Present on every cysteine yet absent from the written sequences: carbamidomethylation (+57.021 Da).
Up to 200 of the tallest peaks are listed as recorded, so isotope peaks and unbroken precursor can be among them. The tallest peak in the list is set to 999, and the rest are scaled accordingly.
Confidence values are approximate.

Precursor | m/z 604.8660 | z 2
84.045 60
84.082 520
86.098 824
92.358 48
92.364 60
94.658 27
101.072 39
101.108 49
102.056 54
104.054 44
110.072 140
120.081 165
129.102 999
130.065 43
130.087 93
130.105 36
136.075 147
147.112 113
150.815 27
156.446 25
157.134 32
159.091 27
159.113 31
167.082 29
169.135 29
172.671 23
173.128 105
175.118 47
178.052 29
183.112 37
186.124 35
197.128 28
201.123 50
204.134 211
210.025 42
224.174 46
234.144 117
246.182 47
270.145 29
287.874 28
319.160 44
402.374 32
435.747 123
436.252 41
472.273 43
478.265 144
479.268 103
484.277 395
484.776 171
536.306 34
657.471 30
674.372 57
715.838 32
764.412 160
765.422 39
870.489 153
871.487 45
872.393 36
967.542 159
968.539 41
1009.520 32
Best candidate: KLPPVLELDGK 99%
PTMs: none | Chemical formula: C56H97N13O16 | Calculated mass: 1207.7176 Da | Explained intensity: 67% | Neutral mass: 1207.717 Da
Identified fragments:
y1: 147.112
y2: 204.134
y3: 319.160
y6: 674.372
y8: 870.489
y8^2+: 435.747
y9: 967.542
y9^2+: 484.277
y1-H2O: 129.102
y1-NH3: 130.087
y2-H2O: 186.124
b2-H2O: 224.174
a1: 101.108
internal PPVLE: 536.306
Imm-E-H2O: 84.045
Imm-K-NH3: 84.082
Imm-L/I: 86.098
Imm-E: 102.056
y1-H2O isotope: 130.105
y8^2+ isotope: 436.252
y9^2+ isotope: 484.776
y8 isotope: 871.487
y9 isotope: 968.539

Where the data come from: Sampled organism(s): Salmo salar. The proteins were cleaved with trypsin. The mass spectrometer used was Q Exactive, with HCD as the fragmentation method.